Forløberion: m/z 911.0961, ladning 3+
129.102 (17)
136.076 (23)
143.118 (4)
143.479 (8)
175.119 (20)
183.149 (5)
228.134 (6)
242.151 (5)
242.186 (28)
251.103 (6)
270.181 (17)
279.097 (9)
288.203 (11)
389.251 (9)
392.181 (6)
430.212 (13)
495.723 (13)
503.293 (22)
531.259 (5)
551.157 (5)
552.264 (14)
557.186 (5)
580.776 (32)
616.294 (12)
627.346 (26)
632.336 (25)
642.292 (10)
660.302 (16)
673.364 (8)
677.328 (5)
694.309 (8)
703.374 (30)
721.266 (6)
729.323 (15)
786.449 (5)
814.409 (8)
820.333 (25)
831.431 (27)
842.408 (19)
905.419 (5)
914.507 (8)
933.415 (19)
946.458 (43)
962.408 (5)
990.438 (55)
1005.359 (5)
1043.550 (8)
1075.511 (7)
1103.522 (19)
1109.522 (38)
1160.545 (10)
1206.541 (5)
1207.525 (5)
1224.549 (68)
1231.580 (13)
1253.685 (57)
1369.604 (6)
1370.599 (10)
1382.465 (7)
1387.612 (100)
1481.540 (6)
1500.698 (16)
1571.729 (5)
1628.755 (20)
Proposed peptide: [Carbamidomethyl]-VLC[Carbamidomethyl]TEC[Carbamidomethyl]IGIGAIYDYDQAENTLR
Est. probability: 55%
Next best: none of these [45%]
Ion assignments:
175.119: y1
288.203: y2
389.251: y3
503.293: y4
632.336: y5
703.374: y6
831.431: y7
946.458: y8
1109.522: y9
1224.549: y10
1387.612: y11
694.309: y11 2+
1500.698: y12
1571.729: y13
1628.755: y14
270.181: b2
430.212: b3
531.259: b4
660.302: b5
820.333: b6
933.415: b7
990.438: b8
1103.522: b9
1160.545: b10
1231.580: b11
814.409: y7-NH3
1206.541: y10-H2O
1207.525: y10-NH3
1369.604: y11-H2O
642.292: b5-H2O
129.102: a1
242.186: a2
905.419: precursor-NH3 3+
228.134: internal-GIG
242.151: internal-IGA
251.103: internal-YD-CO
279.097: internal-YD
392.181: internal-IYD
551.157: internal-C[Carbamidomethyl]TEC[Carbamidomethyl]
557.186: internal-YDYD
136.076: immonium Y

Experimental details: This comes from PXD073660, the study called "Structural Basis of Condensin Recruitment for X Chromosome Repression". Sample: Caenorhabditis elegans. Protein cleavage by trypsin. Instrument used: Orbitrap Ascend.